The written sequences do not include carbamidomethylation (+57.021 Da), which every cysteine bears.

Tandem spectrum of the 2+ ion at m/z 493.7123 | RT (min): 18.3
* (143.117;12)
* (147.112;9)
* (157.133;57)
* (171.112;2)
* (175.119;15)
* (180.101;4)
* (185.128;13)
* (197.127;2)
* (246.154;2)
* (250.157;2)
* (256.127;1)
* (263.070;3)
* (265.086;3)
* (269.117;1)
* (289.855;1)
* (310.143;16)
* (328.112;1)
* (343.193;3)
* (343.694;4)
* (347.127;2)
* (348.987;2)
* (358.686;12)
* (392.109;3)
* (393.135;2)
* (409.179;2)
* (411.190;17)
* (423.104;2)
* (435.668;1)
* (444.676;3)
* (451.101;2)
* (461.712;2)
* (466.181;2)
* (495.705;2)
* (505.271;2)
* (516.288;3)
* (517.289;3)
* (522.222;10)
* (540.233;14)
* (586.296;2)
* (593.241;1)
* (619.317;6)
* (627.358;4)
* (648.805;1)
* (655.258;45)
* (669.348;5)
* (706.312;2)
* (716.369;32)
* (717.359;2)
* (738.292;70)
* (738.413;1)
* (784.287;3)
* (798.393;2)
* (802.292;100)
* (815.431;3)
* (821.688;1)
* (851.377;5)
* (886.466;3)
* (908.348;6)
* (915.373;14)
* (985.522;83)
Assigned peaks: [(147.112, "y1"), (157.133, "a2"), (185.128, "b2"), (263.070, "int M[Oxidation]D"), (265.086, "int TM[Dioxidation]"), (310.143, "y2"), (392.109, "int M[Oxidation]DE"), (393.135, "y6-NH3++"), (411.190, "y3"), (461.712, "prec-CH4SO++"), (522.222, "y4-H2O"), (540.233, "y4"), (655.258, "y5"), (738.292, "y6-CH4SO"), (784.287, "y6-H2O"), (802.292, "y6"), (851.377, "y7-CH4SO"), (915.373, "y7")]
Candidate: ALM[Oxidation]DETM[Dioxidation]K [probable]
Modifications: oxidation on M3 and dioxidation on M7
Theoretical neutral mass: 985.4096 Da
Cleavages seen: 7 of 7
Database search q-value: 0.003
From protein: Apolipoprotein E (APOE, P02649)
Observed mass: 985.410 Da

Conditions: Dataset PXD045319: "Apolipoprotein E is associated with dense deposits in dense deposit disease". Sample: Homo sapiens. The study compares the glomerular proteome of two forms of C3 glomerulopathy, dense deposit disease and C3 glomerulonephritis, to explain why deposits appear dense only in dense deposit disease. Glomeruli were laser-microdissected from kidney biopsies of patient cases and controls and analysed by label-free LC-MS/MS. Enzymatic digestion was performed using trypsin.